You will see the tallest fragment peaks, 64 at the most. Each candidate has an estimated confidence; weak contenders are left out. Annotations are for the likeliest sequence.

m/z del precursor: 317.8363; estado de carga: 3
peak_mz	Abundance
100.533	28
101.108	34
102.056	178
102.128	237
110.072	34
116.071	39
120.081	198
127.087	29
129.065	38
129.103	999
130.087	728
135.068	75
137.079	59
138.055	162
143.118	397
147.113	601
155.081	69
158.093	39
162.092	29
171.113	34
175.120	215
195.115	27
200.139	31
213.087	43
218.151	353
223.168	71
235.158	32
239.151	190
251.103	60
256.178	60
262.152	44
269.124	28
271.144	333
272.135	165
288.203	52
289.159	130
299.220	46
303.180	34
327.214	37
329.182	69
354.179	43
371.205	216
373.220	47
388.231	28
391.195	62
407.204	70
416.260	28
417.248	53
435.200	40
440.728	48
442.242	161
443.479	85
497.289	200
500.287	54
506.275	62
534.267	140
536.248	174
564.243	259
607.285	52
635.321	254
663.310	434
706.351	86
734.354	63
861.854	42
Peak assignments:
y1 +K: 147.113
y2 +A: 218.151
y6 2+: 391.195
y7 2+ +V: 440.728
b2 +AV: 171.113
b3 +R: 327.214
b4 +D: 442.242
b6 +YE: 734.354
y1-H2O: 129.103
y1-NH3: 130.087
y2-H2O: 200.139
y3-H2O: 329.182
a2: 143.118
a3: 299.220
a6: 706.351
internal VRD: 371.205
internal RDY: 435.200
internal VRDY: 534.267
internal RDYE: 564.243
imm(K): 101.108
imm(E): 102.056
Best hit: AVRDYEAK [99%]
Mods: none
Molecular formula: C41H66N12O14
Theoretical neutral mass: 950.4821 Da
Precursor error: +5.2 ppm
Backbone bonds with an ion: 6 of 7
From protein: Outer membrane protein (FUT82_11225, A0A0B7GUJ8)
Protein positions: 43-50
Measured neutral mass: 950.487 Da

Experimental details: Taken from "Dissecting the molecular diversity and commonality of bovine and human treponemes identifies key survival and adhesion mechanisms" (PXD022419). The sample: material: cell pellet. Protease used: trypsin. The mass spectrometer used for acquisition was Q Exactive.